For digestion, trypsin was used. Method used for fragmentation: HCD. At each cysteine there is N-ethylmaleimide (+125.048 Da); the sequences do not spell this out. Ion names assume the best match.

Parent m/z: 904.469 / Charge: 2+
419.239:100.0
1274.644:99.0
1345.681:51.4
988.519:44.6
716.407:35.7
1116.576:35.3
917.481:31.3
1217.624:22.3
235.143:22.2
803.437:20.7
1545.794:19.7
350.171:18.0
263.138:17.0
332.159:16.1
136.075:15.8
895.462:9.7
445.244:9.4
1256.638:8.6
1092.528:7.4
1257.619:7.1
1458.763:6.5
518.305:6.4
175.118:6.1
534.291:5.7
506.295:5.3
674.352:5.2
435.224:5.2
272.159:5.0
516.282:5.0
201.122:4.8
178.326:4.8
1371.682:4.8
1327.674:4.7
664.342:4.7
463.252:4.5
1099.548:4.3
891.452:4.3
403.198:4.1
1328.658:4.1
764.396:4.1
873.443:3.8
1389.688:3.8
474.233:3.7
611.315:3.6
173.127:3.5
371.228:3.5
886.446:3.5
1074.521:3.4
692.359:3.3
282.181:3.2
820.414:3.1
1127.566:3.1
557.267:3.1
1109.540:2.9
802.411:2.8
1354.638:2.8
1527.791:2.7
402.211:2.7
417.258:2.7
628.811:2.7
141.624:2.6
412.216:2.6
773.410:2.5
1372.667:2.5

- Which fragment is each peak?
  y1 (175.12), y3 (419.24), y4 (518.31), y6 (716.41), y7 (803.44), y8 (917.48), y9 (988.52), y10 (1116.58), y11 (1217.62), y12 (1274.64), y13 (1345.68), y14 (1458.76), y15 (1545.79), y15++ (773.41), b2 (263.14), b3 (350.17), b4 (463.25), b5 (534.29), b7 (692.36), b8 (820.41), b9 (891.45), b11 (1092.53), b14 (1389.69), y3-NH3 (402.21), y10-NH3 (1099.55), y12-H2O (1256.64), y12-NH3 (1257.62), y13-H2O (1327.67), y13-NH3 (1328.66), y13-H2O++ (664.34), y15-H2O (1527.79), y15-H2O++ (764.40), b3-H2O (332.16), b4-H2O (445.24), b5-H2O (516.28), b7-H2O (674.35), b8-H2O (802.41), b9-H2O (873.44), b11-H2O (1074.52), b14-H2O (1371.68), b14-NH3 (1372.67), a2 (235.14), a5 (506.30), prec-H2O++ (895.46), int SL-CO (173.13), int SL (201.12), int SLA (272.16), int VSLA (371.23), Imm-Y (136.08)

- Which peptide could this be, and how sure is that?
  YVSLAGTQANSPTVPFR
Reliability: secure